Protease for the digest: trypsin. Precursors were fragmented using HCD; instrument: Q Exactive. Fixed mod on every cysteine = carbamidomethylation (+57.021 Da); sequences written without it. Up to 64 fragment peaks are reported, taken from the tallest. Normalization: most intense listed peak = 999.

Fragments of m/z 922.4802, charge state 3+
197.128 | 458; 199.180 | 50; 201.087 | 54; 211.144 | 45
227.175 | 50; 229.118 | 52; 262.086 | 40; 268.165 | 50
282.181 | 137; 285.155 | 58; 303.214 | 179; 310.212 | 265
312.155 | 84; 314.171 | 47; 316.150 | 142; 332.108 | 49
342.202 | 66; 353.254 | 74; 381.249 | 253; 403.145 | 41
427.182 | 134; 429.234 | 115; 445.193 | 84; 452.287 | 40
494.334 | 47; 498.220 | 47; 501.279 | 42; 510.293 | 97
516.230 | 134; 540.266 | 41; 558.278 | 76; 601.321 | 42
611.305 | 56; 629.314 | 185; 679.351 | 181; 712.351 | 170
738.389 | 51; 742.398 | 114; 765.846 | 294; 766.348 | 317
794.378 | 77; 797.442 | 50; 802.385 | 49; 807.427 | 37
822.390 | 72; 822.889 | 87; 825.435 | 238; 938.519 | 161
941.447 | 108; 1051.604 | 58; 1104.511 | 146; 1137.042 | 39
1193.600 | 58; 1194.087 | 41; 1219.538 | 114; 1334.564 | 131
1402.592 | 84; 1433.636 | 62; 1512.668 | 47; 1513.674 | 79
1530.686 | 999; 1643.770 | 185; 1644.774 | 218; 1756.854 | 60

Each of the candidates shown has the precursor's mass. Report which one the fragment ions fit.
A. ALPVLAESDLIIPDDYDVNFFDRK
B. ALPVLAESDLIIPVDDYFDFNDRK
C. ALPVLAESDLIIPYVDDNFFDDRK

B (ALPVLAESDLIIPVDDYFDFNDRK).

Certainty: 99%
Assigned peaks: 197.128 [int(PV)]; 199.180 [int(LI-CO)]; 201.087 [int(AE)]; 211.144 [int(LP)]; 227.175 [int(LI)]; 229.118 [int(DL)]; 282.181 [b3]; 303.214 [y2]; 310.212 [int(LPV)]; 312.155 [int(PVD)]; 314.171 [int(LAE)]; 316.150 [int(SDL)]; 332.108 [int(ESD)]; 342.202 [int(DLI)]; 353.254 [a4]; 381.249 [b4]; 403.145 [int(AESD)]; 427.182 [int(PVDD)]; 429.234 [int(SDLI)]; 445.193 [int(ESDL)]; 494.334 [b5]; 510.293 [int(PVLAE)]; 679.351 [y5]; 765.846 [y12²⁺]; 766.348 [y12²⁺ iso1]; 794.378 [y6]; 822.390 [y13²⁺]; 822.889 [y13²⁺ iso1]; 941.447 [y7]; 1104.511 [y8]; 1219.538 [y9]; 1334.564 [y10]; 1433.636 [y11]; 1512.668 [y12-H2O]; 1513.674 [y12-H2O iso1]; 1530.686 [y12]; 1643.770 [y13]; 1644.774 [y13 iso1]; 1756.854 [y14]